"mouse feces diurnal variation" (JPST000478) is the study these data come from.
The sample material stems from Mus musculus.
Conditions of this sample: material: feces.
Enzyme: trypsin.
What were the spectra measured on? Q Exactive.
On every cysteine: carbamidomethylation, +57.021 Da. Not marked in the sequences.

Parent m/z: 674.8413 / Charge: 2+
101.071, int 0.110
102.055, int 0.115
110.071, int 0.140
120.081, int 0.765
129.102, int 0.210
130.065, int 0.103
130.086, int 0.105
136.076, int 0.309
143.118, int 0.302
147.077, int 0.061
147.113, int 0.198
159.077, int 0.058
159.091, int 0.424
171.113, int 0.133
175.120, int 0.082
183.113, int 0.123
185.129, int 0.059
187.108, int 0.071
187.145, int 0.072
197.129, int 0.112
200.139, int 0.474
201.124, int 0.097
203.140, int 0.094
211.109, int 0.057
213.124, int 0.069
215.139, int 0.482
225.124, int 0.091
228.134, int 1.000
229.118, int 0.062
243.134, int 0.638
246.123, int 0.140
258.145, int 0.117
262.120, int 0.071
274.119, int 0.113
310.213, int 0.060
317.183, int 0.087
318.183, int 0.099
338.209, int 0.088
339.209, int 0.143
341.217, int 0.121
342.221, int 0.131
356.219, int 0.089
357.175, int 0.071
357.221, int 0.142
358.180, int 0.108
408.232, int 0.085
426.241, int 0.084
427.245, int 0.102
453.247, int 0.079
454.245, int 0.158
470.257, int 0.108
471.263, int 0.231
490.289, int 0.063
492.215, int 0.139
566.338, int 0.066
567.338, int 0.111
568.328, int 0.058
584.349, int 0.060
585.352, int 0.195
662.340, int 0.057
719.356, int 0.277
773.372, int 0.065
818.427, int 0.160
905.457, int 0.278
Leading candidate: GLSWSVGGDETIK
Confidence: 99%
PTMs: none
Molecular formula: C59H93N15O21
Calculated monoisotopic mass: 1347.6670 Da
Bond coverage: 8 of 12
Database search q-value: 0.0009
Organism: Mus musculus
Stretches of unproven order: G1-L2, G8-D9, E10-I12
Marked peaks:
Imm-E: 102.055
y1-H2O: 129.102
y1-NH3: 130.086
a2: 143.118
y1: 147.113
Imm-W: 159.091
b2: 171.113
b3: 258.145
y4: 490.289
y6: 662.340
y7: 719.356
y8: 818.427
y9: 905.457